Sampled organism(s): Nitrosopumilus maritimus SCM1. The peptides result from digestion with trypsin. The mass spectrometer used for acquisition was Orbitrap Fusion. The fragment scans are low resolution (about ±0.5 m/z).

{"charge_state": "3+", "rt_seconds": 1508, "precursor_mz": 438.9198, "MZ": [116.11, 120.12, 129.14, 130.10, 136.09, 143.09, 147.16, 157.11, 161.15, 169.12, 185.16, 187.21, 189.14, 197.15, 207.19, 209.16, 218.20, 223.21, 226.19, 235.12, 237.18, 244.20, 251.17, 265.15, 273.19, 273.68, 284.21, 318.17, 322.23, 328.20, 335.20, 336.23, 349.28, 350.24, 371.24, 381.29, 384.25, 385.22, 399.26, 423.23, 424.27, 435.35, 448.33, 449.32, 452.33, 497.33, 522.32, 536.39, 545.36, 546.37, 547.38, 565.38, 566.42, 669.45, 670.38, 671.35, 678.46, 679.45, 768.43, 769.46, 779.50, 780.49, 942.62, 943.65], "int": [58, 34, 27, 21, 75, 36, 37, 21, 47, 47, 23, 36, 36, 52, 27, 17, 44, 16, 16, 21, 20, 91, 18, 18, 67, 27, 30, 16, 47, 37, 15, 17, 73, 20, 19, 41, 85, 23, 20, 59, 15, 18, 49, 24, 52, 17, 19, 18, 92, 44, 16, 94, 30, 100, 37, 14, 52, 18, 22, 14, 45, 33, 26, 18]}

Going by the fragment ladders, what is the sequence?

The precursor appears at m/z 438.9198 with charge 3+; its neutral mass is 1313.738 Da.

Take water plus a proton (19.018) as the start and read the y series from the C-terminus:
y1 147.16: +128.14 = K/Q
y2 244.20: +97.04 = P
y3 381.29: +137.09 = H
y4 452.33: +71.04 = A
y5 565.38: +113.05 = L/I
y6 678.46: +113.08 = L/I
y7 779.50: +101.04 = T
y8 942.62: +163.12 = Y
Gap between the last y ion and the whole peptide (MH+): 372.12 = perhaps W + W

Combined: [372.12]YTLLAHP(K/Q). These steps give only the mass of each gap. Leu and Ile weigh the same, so both are written L.

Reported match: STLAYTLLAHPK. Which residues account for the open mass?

STLA weighs 372.201, for the gap of 372.12.
Peptide mass: 1313.734 Da (calculated).

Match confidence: 99%
Assigned peaks: 147.16: y1, 244.20: y2, 381.29: y3, 452.33: y4, 565.38: y5, 678.46: y6, 779.50: y7, 942.62: y8, 189.14: b2, 129.14: y1-H2O, 226.19: y2-H2O, 284.21: b3-H2O, 423.23: b8-H2O^2, 161.15: a2, 536.39: b5 or b10^2, 136.09: immonium Y, 566.42: y5 iso1, 679.45: y6 iso1, 943.65: y8 iso1